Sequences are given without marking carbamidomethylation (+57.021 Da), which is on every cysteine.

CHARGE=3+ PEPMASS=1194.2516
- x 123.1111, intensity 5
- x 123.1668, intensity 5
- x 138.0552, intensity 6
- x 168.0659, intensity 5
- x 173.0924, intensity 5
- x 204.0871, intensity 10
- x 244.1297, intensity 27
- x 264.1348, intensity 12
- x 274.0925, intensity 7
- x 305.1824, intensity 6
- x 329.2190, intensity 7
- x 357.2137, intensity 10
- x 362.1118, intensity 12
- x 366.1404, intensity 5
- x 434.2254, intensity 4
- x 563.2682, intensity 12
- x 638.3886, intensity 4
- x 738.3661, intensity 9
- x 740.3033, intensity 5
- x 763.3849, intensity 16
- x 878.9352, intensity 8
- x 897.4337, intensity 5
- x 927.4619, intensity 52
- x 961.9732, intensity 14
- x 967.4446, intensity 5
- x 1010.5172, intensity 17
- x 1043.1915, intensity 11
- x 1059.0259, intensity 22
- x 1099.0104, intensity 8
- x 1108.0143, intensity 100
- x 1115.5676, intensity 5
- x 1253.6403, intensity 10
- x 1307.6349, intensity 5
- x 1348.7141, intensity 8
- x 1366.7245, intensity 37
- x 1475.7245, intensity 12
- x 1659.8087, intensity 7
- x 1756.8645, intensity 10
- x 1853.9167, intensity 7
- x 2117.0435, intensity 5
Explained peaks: 305.1824: y3 +ASK; 434.2254: y4 +E; 563.2682: y5 +E; 763.3849: y7 +TV; 1307.6349: y12; 1475.7245: y14 +PA; 738.3661: y14++; 1659.8087: y16 +PS; 1756.8645: y17 +P; 878.9352: y17++; 1853.9167: y18 +P; 927.4619: y18++; 1108.0143: y21++ +PPS[Phospho]; 173.0924: b2 +TA; 244.1297: b3 +A; 357.2137: b4 +L; 638.3886: b7 +PLA; 1253.6403: b13; 1366.7245: b14 +L; 961.9732: y19-H3PO4++; 2117.0435: y21-H3PO4; 1059.0259: y21-H3PO4++; 1099.0104: y21-H2O++; 1115.5676: y22-H3PO4++; 1348.7141: b14-H2O; 329.2190: a4; 362.1118: internal-PPS[Phospho]
Rank 1: TAALPLAAEETANLPPS[Phospho]PPPSPASEQTVTVEEASK [high, 99%]
Molecular formula: C152H247N38O59P
Theoretical neutral mass: 3579.7233 Da
Matched intensity: 81%
Bond coverage: 15 of 34
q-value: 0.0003
Termini: one end was not made by the enzyme
Order taken from the database: T1-A2, P5-A7, A8-N13, P15-S17, P20-S21, P22-A23, S24-V28, T29-V30, A33-K35

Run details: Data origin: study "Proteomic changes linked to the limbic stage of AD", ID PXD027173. Sample source (organism): Homo sapiens. Sample details: material: brain tissue, entorhinal cortex; clinical group: Alzheimer's disease (Braak stage III-IV); extract: Fe(III)-IMAC phosphopeptide enrichment. Peptides were produced with trypsin as the protease. The peptide ions were fragmented by HCD; the mass spectrometer was Q Exactive HF.